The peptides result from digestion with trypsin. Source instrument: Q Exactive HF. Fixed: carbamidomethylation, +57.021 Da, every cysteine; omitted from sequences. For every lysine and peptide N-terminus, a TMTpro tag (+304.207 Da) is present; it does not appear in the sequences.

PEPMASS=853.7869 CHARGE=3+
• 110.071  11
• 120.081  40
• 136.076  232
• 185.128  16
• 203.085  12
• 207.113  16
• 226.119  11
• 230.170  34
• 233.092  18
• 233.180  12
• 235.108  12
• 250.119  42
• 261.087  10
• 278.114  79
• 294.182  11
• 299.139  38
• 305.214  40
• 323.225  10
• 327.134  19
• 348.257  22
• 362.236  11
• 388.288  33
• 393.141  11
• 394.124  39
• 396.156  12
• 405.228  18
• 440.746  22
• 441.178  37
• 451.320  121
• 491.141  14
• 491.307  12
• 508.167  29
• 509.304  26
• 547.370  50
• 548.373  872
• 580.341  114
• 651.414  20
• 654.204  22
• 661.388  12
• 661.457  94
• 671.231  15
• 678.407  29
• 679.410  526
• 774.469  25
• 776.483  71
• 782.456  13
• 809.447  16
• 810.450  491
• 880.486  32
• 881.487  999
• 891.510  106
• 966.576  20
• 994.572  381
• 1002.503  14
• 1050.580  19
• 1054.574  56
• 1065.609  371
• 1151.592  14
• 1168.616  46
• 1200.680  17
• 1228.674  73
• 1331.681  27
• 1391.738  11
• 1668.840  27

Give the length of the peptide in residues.
Residue count: 17.

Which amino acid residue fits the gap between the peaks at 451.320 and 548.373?
Here the gap is 97.053, a match for proline (P) with its residue mass of 97.053.

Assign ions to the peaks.
y1 (451.320) | y2 (548.373) | y3 (661.457) | y4 (776.483) | y5 (891.510) | y6 (1054.574) | y7 (1168.616) | y8 (1331.681) | b1 (362.236) | b2 (509.304) | b3 (580.341) | b4 (679.410) | b5 (810.450) | b6 (881.487) | b7 (994.572) | b8 (1065.609) | b9 (1228.674) | b10 (1391.738) | b12 (1668.840) | y7-NH3 (1151.592) | a4 (651.414) | a5 (782.456) | a7 (966.576) | a9 (1200.680) | int(AL) (185.128) | int(MA) (203.085) | int(AY-CO) (207.113) | int(AY) (235.108) | int(YN-CO) (250.119) | int(YN) (278.114) | int(YY-CO) (299.139) | int(YY) (327.134) | int(NYD) (393.141) | int(YDD) (394.124) | int(YYN) (441.178) | int(NYDD) (508.167) | imm. F (120.081) | imm. Y (136.076) | whole tag (305.214)

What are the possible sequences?
GFAVMALAYYNYDDLPK - very high

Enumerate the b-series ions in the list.
b1, b2, b3, b4, b5, b6, b7, b8, b9, b10 and b12.

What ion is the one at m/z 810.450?
You are looking at b5 at m/z 810.450, which corresponds to the first 5 residues (GFAVM), charge 1+.